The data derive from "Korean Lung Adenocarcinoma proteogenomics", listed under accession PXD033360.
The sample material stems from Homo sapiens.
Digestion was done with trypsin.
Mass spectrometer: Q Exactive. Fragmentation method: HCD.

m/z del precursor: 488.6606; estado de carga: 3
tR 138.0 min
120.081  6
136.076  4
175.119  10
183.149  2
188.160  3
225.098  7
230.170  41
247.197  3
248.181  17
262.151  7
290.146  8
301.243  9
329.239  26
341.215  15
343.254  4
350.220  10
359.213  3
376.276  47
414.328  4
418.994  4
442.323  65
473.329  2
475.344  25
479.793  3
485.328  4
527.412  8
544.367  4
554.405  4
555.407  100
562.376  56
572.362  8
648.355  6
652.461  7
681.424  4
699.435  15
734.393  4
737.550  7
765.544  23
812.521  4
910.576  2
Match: (tmt)-VLIPLHSVK(tmt)
Certainty: 0.99
Close rivals: none
Monoisotopic mass: 1462.9641 Da; Precursor error: -2.8 ppm; Share of listed intensity explained: 82%; Precursor neutral mass: 1462.960 Da; Residues the ladder does not order: none
Fragment annotation: internal HS 225.098, cleaved tag 230.170, a1 301.243, b1 329.239, y4-H2O(2+) 341.215, y4(2+) 350.220, y1 376.276, a2 414.328, b2 442.323, y2 475.344, a3 527.412, y3-H2O 544.367, b3 555.407, y3 562.376, b4 652.461, y4-H2O 681.424, y4 699.435, a5 737.550, b5 765.544, y5 812.521